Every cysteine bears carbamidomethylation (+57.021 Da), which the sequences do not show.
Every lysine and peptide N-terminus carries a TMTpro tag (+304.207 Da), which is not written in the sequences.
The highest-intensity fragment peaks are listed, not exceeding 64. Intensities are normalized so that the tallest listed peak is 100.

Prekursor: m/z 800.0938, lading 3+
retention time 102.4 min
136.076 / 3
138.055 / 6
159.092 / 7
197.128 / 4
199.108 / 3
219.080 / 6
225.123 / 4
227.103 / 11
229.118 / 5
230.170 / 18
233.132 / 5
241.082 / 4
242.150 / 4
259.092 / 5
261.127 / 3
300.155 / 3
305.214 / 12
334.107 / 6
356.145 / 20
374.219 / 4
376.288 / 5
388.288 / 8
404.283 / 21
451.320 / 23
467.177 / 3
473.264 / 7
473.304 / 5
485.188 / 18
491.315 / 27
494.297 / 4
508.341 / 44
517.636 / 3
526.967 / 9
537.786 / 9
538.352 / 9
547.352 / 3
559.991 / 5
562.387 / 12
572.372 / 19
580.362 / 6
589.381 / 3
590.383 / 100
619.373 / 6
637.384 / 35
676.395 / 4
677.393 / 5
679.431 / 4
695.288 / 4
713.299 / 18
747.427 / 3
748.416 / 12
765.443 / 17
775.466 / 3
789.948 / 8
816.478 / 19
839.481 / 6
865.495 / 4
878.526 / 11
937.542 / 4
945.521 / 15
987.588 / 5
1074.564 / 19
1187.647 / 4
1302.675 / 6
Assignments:
y1 +K	451.320
y2 +G	508.341
y3 +E	637.384
y4 +Q	765.443
y5 +L	878.526
b1 +V	404.283
b2 +S	491.315
b3 +V	590.383
b5 +PE	816.478
b6 +E	945.521
b7 +E	1074.564
b8 +L	1187.647
b9 +D	1302.675
y3-H2O	619.373
y4-H2O	747.427
y4-NH3	748.416
y4-H2O++	374.219
b2-H2O	473.304
b3-H2O	572.372
a1	376.288
a3	562.387
int VP	197.128
int PE-CO	199.108
int AM[Oxidation]	219.080
int PE	227.103
int LD	229.118
int M[Oxidation]L-CO	233.132
int EE-H2O	241.082
int LQ	242.150
int EE	259.092
int M[Oxidation]L	261.127
int LDA	300.155
int DAM[Oxidation]	334.107
int PEE	356.145
int PEEE	485.188
int PEEELD	713.299
tag ion	305.214
Sequence: VSVPEEELDAM[Oxidation]LQEGK
Probability correct: 99%
Calculated mass: 2397.2594 Da
Mass error: +0.1 ppm
Share of listed intensity explained: 77%
Bond coverage: 13 of 15
Protein match: Myosin regulatory light chain 2, atrial isoform (MYL7, Q01449)
Protein's organism: Homo sapiens
Measured neutral mass: 2397.260 Da
Residues whose order the peaks leave open: P4-E5, A10-M11

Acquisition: Sample from Homo sapiens. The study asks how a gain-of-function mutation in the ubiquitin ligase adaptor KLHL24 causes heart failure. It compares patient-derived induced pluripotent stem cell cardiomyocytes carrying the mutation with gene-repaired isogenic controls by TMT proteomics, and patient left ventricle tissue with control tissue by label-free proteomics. The proteins had been digested by trypsin. Spectra were recorded on Orbitrap Exploris 480 using HCD fragmentation.